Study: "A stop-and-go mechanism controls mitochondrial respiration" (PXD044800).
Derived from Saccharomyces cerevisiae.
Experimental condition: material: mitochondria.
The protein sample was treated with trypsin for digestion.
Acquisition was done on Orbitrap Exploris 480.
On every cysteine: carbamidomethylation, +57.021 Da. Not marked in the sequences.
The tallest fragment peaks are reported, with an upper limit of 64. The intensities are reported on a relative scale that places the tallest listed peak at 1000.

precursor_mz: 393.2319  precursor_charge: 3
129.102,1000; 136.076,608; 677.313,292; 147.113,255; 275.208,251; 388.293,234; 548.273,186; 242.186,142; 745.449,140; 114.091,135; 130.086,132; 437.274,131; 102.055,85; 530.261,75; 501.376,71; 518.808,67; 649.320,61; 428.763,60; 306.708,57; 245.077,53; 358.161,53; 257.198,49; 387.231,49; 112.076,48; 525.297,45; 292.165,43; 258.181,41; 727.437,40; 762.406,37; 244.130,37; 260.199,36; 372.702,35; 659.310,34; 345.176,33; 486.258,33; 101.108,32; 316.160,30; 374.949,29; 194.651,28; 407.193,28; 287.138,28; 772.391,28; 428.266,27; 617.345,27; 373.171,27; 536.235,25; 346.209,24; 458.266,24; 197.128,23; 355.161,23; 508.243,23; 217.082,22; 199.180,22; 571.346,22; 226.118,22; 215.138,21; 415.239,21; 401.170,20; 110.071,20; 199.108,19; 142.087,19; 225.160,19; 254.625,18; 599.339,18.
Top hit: [+27.9949]-LYKDEIIKK (90%)
Mods: formylation on the N-terminus; Formula: C55H92N12O16; Precursor error: -1.3 ppm; Explained intensity: 89%; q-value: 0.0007; Protein match: Dihydrolipoyllysine-residue succinyltransferase component of 2-oxoglutarate dehydrogenase complex, mitochondrial (KGD2, P19262); Residues: 278-286; Taxon: Saccharomyces cerevisiae; Precursor neutral mass: 1176.674 Da
Peak assignments:
129.102,1000 [y1-H2O]; 136.076,608 [imm Y]; 677.313,292 [b5]; 147.113,255 [y1]; 275.208,251 [y2]; 388.293,234 [y3]; 548.273,186 [b4]; 242.186,142 [internal-IK]; 745.449,140 [y6]; 114.091,135 [a1]; 130.086,132 [y1-NH3]; 437.274,131 [y7²⁺]; 102.055,85 [imm E]; 530.261,75 [b4-H2O]; 501.376,71 [y4]; 518.808,67 [y8²⁺]; 649.320,61 [a5]; 428.763,60 [y7-NH3²⁺]; 306.708,57 [y5-H2O²⁺]; 245.077,53 [internal-DE]; 358.161,53 [internal-DEI]; 257.198,49 [y2-H2O]; 387.231,49 [prec-H2O³⁺]; 112.076,48 [unknown]; 525.297,45 [unknown]; 292.165,43 [internal-YK]; 258.181,41 [y2-NH3]; 727.437,40 [y6-H2O]; 762.406,37 [unknown]; 244.130,37 [internal-KD]; 260.199,36 [unknown]; 372.702,35 [unknown]; 659.310,34 [b5-H2O]; 345.176,33 [unknown]; 486.258,33 [internal-KDEI]; 101.108,32 [imm K]; 316.160,30 [unknown]; 374.949,29 [unknown]; 194.651,28 [y3²⁺]; 407.193,28 [internal-YKD]; 287.138,28 [b2-H2O]; 772.391,28 [b6-H2O]; 428.266,27 [y7-H2O²⁺]; 617.345,27 [unknown]; 373.171,27 [internal-KDE]; 536.235,25 [internal-YKDE]; 346.209,24 [y8³⁺]; 458.266,24 [unknown]; 197.128,23 [unknown]; 355.161,23 [internal-KDE-H2O]; 508.243,23 [unknown]; 217.082,22 [internal-DE-CO]; 199.180,22 [unknown]; 571.346,22 [unknown]; 226.118,22 [unknown]; 215.138,21 [unknown]; 415.239,21 [b3-H2O]; 401.170,20 [unknown]; 110.071,20 [unknown]; 199.108,19 [unknown]; 142.087,19 [b1]; 225.160,19 [unknown]; 254.625,18 [unknown]; 599.339,18 [unknown].